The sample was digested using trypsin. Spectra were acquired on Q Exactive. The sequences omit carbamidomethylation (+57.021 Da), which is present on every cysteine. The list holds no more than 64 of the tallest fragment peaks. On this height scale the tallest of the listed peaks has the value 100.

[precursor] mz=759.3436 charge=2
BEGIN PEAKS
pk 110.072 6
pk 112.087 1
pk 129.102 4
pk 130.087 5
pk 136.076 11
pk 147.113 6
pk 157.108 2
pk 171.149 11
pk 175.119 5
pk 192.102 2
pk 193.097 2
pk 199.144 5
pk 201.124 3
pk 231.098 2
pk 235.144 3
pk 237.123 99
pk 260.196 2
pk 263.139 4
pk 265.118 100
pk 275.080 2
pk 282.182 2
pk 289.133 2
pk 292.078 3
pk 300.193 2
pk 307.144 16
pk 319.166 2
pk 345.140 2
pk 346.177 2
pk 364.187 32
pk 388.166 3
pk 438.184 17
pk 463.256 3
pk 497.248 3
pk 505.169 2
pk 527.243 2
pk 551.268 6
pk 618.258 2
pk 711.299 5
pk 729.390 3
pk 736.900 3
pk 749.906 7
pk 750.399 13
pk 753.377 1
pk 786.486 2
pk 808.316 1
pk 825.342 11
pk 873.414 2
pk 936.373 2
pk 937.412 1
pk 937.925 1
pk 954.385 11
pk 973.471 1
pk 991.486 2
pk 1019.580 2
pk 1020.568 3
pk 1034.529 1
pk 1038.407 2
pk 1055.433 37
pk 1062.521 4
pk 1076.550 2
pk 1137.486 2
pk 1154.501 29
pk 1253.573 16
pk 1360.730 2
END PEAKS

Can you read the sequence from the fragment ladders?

For precursor m/z 759.3436 and charge 2+: neutral mass 1516.673 Da.

y series | from C-terminus | start H2O + H+ (19.018):
y1 147.113: +128.095 = K
y2 307.144: +160.031 = C(+57.02)
y3 438.184: +131.040 = M
y4 551.268: +113.084 = L/I
y5 711.299: +160.031 = C(+57.02)
y6 825.342: +114.043 = N
y7 954.385: +129.043 = E
y8 1055.433: +101.048 = T
y9 1154.501: +99.068 = V
y10 1253.573: +99.072 = V
From: last y ion; to: whole peptide (MH+); difference: 264.11 = a mass that would fit T + Y

b ions read from the N-terminal end; the starting point is a proton (1.007):
b2 265.118: +264.111 = a mass that would fit T + Y
b3 364.187: +99.069 = V
b4 463.256: +99.069 = V

What the steps support is [gap 264.111]VVTENCLMCK; they leave the rest open. Mass does not tell L from I, so L stands for either.

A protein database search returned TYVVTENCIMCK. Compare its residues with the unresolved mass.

TY weighs 264.111, for the gap of 264.111.
Its calculated mass is 1516.672 Da, and the precursor gives 1516.673.

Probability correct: 0.99
Explained peaks: y1 = 147.113, y2 = 307.144, y3 = 438.184, y4 = 551.268, y5 = 711.299, y6 = 825.342, y7 = 954.385, y8 = 1055.433, y9 = 1154.501, y10 = 1253.573, b2 = 265.118, b3 = 364.187, b4 = 463.256, y1-H2O = 129.102, y1-NH3 = 130.087, y2-H2O = 289.133, y6-NH3 = 808.316, y7-H2O = 936.373, y8-NH3 = 1038.407, b3-H2O = 346.177, a2 = 237.123, internal VV-CO = 171.149, internal VV = 199.144, internal VT = 201.124, internal TE = 231.098, internal YV-CO = 235.144, internal YV = 263.139, internal NC = 275.080, internal VVT-H2O = 282.182, internal MC = 292.078, internal VVT = 300.193, internal TEN = 345.140, internal NCI = 388.166, internal TENC = 505.169, Imm-Y = 136.076